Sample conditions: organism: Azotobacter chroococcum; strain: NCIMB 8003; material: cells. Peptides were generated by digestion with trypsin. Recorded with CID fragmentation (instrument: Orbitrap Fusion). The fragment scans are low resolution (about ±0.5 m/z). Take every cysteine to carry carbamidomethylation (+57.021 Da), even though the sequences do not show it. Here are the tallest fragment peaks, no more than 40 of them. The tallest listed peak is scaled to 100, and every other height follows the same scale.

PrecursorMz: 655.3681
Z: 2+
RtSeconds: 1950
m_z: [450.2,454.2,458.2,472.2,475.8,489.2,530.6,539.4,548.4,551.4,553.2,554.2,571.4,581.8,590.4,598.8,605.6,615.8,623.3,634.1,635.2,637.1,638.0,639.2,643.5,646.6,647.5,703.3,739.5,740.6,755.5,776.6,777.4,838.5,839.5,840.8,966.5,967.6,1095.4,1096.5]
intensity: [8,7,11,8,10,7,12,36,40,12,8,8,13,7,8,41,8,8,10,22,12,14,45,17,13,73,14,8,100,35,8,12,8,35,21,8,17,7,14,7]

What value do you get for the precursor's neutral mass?
1308.722 Da [(m/z − 1.00728) × 2].

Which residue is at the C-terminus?
R (arginine).

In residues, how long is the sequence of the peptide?
11 residues.

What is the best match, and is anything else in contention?
LTEQVSTTFKR
Certainty: 99%
Other possibilities: n/a

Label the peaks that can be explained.
450.2 [y3], 454.2 [b4-H2O], 472.2 [b4], 548.4 [y9++], 551.4 [y4], 553.2 [b5-H2O], 571.4 [b5], 598.8 [y10++], 646.6 [precursor-H2O++], 739.5 [y6], 740.6 [y6 iso1], 838.5 [y7], 839.5 [y7 iso1], 966.5 [y8], 967.6 [y8 iso1]